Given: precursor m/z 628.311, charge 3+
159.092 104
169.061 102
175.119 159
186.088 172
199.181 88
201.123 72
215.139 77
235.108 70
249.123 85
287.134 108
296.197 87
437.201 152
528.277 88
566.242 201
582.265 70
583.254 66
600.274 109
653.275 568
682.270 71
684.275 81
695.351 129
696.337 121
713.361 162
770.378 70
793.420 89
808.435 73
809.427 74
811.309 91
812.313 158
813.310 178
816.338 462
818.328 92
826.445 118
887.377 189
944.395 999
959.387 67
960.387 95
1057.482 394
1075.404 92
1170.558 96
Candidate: GQTGQQLLLGAYSEMMR
Confidence in the match: 99%
Mods: none; Chemical formula: C79H131N23O26S2; Theoretical neutral mass: 1881.9077 Da; Bonds covered: 13 of 16; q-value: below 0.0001; Residues the ladder does not order: G1-Q2
Fragment ions: 169.061 = b2-NH3; 175.119 = y1; 186.088 = b2; 235.108 = internal AY; 287.134 = b3; 437.201 = y3; 566.242 = y4; 582.265 = b6-H2O; 583.254 = b6-NH3; 600.274 = b6; 653.275 = y5; 695.351 = b7-H2O; 696.337 = b7-NH3; 713.361 = b7; 770.378 = y13(2+); 808.435 = b8-H2O; 816.338 = y6; 826.445 = b8; 887.377 = y7; 944.395 = y8; 1057.482 = y9; 1170.558 = y10

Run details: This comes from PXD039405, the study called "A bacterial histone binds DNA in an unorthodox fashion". Conditions of this sample: organism: Bdellovibrio bacteriovorus; material: cells; extract: whole cell extract; method: Q Exactive, HCD, 120 min gradient. The proteins had been digested by trypsin. The spectra were recorded with HCD fragmentation.